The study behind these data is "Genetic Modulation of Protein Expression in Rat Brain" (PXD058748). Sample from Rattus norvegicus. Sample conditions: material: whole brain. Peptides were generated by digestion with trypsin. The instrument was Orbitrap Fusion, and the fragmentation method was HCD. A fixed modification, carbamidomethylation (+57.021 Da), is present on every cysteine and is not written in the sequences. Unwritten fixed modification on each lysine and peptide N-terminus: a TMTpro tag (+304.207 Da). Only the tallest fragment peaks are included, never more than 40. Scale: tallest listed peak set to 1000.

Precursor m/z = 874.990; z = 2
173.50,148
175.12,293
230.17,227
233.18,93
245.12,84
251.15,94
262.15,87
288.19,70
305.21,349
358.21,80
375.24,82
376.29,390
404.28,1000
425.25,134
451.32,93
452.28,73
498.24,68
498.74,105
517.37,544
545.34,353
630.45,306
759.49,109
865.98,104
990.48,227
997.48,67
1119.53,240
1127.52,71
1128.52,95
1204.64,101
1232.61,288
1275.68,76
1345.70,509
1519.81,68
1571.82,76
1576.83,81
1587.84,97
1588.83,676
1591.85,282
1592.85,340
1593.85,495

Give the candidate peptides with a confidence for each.
1. VLIEDGSGEAVLSR 99%

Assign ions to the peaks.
[(175.12, "y1"), (245.12, "y2-NH3"), (262.15, "y2"), (305.21, "cleaved tag"), (358.21, "y3-NH3"), (375.24, "y3"), (376.29, "a1"), (404.28, "b1"), (517.37, "b2"), (545.34, "y5"), (630.45, "b3"), (759.49, "b4"), (865.98, "precursor-H2O^2+"), (990.48, "y10"), (1119.53, "y11"), (1204.64, "b9"), (1232.61, "y12"), (1275.68, "b10"), (1345.70, "y13")]

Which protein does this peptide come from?
Complement C3 (C3, P01026), residues 291 to 304.

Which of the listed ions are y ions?
y1, y2, y3, y5, y10, y11, y12 and y13.

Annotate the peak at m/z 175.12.
m/z 175.12 is y1: the last residue (R), charge 1+.